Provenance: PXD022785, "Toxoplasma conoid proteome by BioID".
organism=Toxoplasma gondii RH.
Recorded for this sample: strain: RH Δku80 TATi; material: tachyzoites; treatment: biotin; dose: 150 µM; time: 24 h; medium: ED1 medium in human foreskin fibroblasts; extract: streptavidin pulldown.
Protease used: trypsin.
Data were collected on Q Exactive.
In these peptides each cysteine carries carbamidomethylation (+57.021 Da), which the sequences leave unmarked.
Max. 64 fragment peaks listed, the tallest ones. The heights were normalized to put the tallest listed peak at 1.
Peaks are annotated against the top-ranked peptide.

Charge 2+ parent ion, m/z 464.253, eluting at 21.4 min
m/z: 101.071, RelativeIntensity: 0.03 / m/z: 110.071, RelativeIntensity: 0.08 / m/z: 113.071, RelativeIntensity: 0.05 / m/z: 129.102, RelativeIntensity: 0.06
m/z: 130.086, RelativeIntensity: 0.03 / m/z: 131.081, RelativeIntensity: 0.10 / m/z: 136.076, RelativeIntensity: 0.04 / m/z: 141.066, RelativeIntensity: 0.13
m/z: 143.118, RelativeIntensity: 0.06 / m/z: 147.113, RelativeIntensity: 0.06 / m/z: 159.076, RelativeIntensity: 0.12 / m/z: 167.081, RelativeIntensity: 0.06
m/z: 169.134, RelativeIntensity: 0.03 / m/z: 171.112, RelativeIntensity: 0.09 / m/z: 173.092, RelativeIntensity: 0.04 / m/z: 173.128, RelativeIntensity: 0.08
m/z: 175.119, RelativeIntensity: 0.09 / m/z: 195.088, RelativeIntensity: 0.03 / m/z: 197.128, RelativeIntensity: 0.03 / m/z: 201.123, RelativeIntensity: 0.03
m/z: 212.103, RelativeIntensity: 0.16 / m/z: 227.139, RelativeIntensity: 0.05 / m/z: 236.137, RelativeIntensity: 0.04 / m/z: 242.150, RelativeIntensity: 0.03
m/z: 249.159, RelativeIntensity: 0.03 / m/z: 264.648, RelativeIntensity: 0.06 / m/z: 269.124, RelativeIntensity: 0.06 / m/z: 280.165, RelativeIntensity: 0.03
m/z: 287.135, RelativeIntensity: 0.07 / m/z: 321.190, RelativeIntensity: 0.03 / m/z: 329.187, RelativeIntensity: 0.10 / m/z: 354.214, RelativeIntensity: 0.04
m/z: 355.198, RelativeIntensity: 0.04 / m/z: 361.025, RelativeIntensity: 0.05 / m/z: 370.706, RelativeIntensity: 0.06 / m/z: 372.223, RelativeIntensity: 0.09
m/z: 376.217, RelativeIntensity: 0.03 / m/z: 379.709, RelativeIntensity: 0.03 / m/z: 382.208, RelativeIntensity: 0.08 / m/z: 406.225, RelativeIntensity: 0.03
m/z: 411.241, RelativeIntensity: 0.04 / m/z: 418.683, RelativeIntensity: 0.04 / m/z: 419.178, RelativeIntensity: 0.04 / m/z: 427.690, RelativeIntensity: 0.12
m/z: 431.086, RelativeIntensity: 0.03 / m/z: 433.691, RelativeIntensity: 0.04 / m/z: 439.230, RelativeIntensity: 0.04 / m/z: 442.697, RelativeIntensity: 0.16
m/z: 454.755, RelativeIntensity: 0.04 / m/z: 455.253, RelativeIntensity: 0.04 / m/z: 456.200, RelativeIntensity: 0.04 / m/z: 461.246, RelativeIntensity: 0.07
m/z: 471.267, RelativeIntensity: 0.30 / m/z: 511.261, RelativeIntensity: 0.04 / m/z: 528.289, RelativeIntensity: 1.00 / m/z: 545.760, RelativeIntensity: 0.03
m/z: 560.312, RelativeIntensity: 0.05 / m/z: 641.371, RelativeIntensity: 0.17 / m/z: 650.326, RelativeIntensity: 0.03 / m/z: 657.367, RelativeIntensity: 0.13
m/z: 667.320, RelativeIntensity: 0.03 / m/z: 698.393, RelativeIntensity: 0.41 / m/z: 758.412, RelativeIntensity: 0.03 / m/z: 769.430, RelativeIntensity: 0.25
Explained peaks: 528.289 is y5; 698.393 is y7; 471.267 is y4; 769.430 is y8; 641.371 is y6; 212.103 is b3-H2O; 141.066 is b2-H2O; 159.076 is b2; 131.081 is a2; 175.119 is y1; 171.112 is internal GL; 382.208 is b5-H2O; 287.135 is b4; 143.118 is internal GL-CO; 264.648 is y5^2; 269.124 is b4-H2O; 455.253 is p-H2O^2; 439.230 is b6-H2O; 173.092 is internal TA; 511.261 is y5-NH3; 321.190 is y6^2; 101.071 is imm Q; 242.150 is internal AGL
Proposed sequence: GTAGLGPQAR (0.99)
Calculated monoisotopic mass: 926.4934 Da
Backbone bonds with an ion: 6 of 9
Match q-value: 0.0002
From protein: Uncharacterized protein (BN1205_031020, B9QN77)
Position in protein: 585-594
Observed mass: 926.491 Da